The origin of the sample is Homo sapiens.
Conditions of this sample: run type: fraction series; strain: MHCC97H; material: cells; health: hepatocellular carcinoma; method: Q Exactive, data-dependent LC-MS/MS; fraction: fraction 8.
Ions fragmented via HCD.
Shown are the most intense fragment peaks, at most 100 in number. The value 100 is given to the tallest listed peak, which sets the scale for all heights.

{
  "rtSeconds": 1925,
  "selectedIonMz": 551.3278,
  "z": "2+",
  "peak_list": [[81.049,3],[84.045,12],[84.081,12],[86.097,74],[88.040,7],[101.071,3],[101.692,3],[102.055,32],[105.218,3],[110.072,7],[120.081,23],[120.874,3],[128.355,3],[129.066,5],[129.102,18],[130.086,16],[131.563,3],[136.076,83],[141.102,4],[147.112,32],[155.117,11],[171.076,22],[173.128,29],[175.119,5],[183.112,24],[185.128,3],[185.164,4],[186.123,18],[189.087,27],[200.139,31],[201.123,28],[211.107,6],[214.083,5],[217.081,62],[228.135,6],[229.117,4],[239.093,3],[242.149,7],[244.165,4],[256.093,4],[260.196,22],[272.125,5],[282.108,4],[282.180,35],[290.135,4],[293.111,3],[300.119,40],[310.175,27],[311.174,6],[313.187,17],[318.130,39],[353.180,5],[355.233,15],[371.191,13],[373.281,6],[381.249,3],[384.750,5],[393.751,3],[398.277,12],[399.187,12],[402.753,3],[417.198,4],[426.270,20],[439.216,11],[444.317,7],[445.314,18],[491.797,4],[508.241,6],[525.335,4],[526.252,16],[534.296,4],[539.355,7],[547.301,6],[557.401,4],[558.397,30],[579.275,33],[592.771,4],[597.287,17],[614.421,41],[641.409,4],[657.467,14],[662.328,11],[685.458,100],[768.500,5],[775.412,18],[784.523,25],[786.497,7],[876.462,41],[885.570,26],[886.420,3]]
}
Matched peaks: y1 at 147.112, y2 at 260.196, y3 at 373.281, y4 at 444.317, y5 at 557.401, y6 at 614.421, y7 at 685.458, y8 at 784.523, y9 at 885.570, b2 at 217.081, b3 at 318.130, b4 at 417.198, y1-H2O at 129.102, y1-NH3 at 130.086, y10-H2O++ at 491.797, b3-H2O at 300.119, b4-H2O at 399.187, a2 at 189.087, a3 at 290.135, internal VAG at 228.135, internal AGL at 242.149, internal AGLA at 313.187, internal GLAL at 355.233, imm. K-NH3 at 84.081, imm. L/I at 86.097, imm. D at 88.040
Top hit: TDTVAGLALIK
Certainty: 99%
Molecular formula: C49H88N12O16
Monoisotopic mass: 1100.6441 Da
Matched intensity: 44%